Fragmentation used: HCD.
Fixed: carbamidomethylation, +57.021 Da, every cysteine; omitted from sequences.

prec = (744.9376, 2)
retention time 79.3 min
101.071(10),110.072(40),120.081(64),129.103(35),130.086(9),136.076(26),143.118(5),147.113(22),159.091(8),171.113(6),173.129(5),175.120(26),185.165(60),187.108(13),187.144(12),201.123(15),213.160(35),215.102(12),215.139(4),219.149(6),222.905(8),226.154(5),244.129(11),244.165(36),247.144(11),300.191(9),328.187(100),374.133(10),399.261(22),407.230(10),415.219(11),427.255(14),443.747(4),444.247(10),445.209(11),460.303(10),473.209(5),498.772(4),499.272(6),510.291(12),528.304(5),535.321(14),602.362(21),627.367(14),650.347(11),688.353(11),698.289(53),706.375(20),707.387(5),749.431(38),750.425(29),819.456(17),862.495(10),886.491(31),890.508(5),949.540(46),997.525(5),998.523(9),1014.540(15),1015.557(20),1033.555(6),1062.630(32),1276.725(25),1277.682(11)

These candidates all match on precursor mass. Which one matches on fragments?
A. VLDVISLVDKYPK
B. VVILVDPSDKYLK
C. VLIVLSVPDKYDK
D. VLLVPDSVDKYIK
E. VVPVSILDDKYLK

Candidate A, VLDVISLVDKYPK. Looking at matched b and y ions, we get 14 for A, 1 for B, 3 for C, 3 for D and 1 for E.

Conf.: almost certain, 99%
Annotation: b3 at 328.187 | a2 at 185.165 | y8 at 949.540 | y6 at 749.431 | y2 at 244.165 | y1-H2O at 129.103 | b2 at 213.160 | y9 at 1062.630 | immonium Y at 136.076 | y11 at 1276.725 | y1 at 147.113 | a4 at 399.261 | int IS at 201.123 | b4 at 427.255 | y4 at 535.321 | b6 at 627.367 | int DV-CO at 187.108 | int DV at 215.102 | y5 at 650.347 | int DVIS at 415.219 | int DK at 244.129 | y3 at 407.230 | y7 at 862.495 | y1-NH3 at 130.086 | a3 at 300.191 | y2-H2O at 226.154 | int IS-CO at 173.129